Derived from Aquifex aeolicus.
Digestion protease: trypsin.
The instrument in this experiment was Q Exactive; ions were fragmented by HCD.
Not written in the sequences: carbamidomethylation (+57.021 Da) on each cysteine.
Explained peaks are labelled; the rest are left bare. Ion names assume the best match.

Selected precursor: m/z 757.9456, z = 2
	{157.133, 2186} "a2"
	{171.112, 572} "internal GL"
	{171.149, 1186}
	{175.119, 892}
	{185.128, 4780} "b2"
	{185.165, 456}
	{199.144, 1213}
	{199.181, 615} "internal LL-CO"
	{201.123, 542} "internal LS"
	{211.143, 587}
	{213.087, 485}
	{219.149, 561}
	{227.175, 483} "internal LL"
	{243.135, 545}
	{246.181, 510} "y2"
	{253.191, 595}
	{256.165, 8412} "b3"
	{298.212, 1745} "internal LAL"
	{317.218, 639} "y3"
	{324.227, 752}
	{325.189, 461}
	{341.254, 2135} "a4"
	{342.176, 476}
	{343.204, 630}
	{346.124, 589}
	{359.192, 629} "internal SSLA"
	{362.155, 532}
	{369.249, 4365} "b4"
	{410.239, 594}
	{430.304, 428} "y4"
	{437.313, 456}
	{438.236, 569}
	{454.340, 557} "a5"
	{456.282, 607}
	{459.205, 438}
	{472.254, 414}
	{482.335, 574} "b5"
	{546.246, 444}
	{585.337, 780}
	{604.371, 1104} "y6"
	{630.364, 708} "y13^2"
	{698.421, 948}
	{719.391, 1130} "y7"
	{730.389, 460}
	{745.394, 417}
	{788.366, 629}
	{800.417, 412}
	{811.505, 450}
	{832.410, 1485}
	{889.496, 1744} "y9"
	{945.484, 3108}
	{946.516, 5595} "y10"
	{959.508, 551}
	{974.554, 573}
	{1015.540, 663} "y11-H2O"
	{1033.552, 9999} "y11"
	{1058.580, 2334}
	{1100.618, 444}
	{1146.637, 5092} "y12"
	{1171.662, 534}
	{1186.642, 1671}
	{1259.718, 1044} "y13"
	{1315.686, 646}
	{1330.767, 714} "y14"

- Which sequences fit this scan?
  ALALLSGGLDSSLAVK - 99%

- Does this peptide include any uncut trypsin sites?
  None.